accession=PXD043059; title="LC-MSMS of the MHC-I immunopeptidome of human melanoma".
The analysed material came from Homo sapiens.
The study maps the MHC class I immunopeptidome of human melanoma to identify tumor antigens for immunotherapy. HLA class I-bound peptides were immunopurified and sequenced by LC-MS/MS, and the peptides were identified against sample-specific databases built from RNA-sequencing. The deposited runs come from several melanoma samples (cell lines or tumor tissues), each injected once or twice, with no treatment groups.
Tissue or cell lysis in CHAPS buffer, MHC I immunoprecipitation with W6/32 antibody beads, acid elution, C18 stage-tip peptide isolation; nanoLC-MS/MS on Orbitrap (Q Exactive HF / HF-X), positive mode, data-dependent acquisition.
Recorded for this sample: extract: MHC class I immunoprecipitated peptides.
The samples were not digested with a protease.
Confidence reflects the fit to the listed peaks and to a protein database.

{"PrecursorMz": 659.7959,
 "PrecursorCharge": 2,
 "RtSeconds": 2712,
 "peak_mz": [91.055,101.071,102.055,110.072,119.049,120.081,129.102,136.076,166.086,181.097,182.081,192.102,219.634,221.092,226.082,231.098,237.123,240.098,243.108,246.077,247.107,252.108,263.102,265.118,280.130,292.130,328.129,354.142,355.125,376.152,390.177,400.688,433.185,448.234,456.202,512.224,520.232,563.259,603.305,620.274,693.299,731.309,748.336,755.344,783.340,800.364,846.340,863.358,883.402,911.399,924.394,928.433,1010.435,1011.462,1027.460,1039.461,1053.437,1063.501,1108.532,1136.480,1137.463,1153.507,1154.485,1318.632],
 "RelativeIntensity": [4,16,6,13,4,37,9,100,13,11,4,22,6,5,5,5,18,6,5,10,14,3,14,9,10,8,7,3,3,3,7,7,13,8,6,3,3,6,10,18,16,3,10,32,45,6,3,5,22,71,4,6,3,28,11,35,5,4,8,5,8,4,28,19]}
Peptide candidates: {"YQRDGYQQNF": 0.99}
Elemental formula: C58H79N17O19 | Precursor error: +2.6 ppm | Share of listed intensity explained: 61% | Cleavages seen: 8 of 9 | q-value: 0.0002 | Protein: Caprin-1 (CAPRIN1, Q14444) | Position in protein: 665-674 | Taxon: Homo sapiens
Fragment matches:
* 101.071 = imm Q
* 120.081 = imm F
* 136.076 = imm Y
* 166.086 = y1
* 221.092 = internal GY
* 243.108 = internal QN
* 263.102 = y2-NH3
* 280.130 = y2
* 292.130 = b2
* 390.177 = y3-H2O
* 448.234 = b3
* 456.202 = b7^2+
* 520.232 = b8^2+
* 563.259 = b4
* 620.274 = b5
* 755.344 = a6
* 783.340 = b6
* 883.402 = a7
* 911.399 = b7
* 1010.435 = y8-NH3
* 1011.462 = a8
* 1027.460 = y8
* 1039.461 = b8
* 1136.480 = b9-NH3
* 1153.507 = b9